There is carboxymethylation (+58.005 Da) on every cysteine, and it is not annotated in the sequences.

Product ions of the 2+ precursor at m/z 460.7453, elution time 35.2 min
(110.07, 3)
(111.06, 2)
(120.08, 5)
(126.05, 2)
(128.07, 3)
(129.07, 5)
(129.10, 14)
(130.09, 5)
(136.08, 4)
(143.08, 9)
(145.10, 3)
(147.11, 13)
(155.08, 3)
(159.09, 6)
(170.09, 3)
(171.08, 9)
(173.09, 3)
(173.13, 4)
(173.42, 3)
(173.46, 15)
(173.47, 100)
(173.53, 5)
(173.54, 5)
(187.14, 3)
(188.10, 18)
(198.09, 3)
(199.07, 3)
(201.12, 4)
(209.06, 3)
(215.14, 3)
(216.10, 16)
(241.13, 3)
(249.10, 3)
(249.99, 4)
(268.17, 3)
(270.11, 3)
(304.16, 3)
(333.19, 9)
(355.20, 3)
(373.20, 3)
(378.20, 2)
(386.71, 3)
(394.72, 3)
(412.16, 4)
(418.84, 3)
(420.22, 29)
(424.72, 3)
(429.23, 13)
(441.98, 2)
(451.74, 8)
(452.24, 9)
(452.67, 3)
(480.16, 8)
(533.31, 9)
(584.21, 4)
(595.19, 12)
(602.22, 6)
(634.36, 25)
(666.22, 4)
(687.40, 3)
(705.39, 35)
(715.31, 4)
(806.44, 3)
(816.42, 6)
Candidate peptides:
* NTATISWK - 0.99
Mods: none
Monoisotopic mass: 919.4763 Da
Precursor error: -0.3 ppm
Matched intensity: 42%
Backbone bonds with an ion: 7 of 7
Precursor neutral mass: 919.476 Da
Residues whose order the peaks leave open: none
Matched peaks:
129.10 → y1-H2O
130.09 → y1-NH3
147.11 → y1
159.09 → imm(W)
188.10 → a2
198.09 → b2-H2O
199.07 → b2-NH3
216.10 → b2
270.11 → b3-NH3
333.19 → y2
394.72 → y7-H2O²⁺
420.22 → y3
451.74 → precursor-H2O²⁺
452.24 → precursor-NH3²⁺
533.31 → y4
634.36 → y5
705.39 → y6
806.44 → y7

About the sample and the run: In terms of species, the sample is from Sus scrofa. The study compares the proteomes of decellularized extracellular matrix (dECM) biomaterials from two porcine tissue sources. Native vocal fold tissue, vocal fold dECM, and a commercial small intestinal submucosa dECM were each analysed in six runs. Sample details: material: vocal fold; treatment: native (not decellularized). The sample was digested using trypsin. Data were collected on Orbitrap Fusion.